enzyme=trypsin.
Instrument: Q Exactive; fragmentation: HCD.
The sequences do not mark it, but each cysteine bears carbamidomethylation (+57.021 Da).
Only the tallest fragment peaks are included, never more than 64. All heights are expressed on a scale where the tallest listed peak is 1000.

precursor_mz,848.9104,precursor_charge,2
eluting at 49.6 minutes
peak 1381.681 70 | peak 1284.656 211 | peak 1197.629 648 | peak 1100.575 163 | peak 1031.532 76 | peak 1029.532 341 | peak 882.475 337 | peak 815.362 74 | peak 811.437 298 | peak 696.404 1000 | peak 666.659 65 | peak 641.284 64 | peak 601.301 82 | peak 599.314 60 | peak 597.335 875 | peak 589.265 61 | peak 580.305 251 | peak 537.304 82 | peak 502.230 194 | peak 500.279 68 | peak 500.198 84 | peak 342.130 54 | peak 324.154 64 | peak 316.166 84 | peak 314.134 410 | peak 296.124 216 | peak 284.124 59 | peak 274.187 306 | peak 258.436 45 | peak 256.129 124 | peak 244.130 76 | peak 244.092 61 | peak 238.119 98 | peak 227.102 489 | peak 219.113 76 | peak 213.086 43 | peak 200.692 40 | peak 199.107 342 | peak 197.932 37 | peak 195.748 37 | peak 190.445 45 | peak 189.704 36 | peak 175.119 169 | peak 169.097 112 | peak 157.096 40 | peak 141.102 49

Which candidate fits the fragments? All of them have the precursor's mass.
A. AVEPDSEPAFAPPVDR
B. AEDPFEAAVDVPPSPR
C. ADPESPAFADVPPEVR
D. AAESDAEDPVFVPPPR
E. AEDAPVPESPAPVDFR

Answer: C
The matched b and y ions number 1 for A, 2 for B, 15 for C, 1 for D and 1 for E.

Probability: 0.99
Explained peaks: y1 175.119, y2 274.187, y4 500.279, y5 597.335, y6 696.404, y7 811.437, y8 882.475, y9 1029.532, y10 1100.575, y11 1197.629, y11++ 599.314, y12 1284.656, b3 284.124, b5 500.198, b8 815.362, y5-NH3 580.305, a3 256.129, int(PA-CO) 141.102, int(PA) 169.097, int(PE-CO) 199.107, int(DP) 213.086, int(AF) 219.113, int(PE) 227.102, int(PES-H2O) 296.124, int(PES) 314.134, int(PAF) 316.166, int(PPE) 324.154, int(DPE) 342.130, int(PAFAD) 502.230, int(PAFADV) 601.301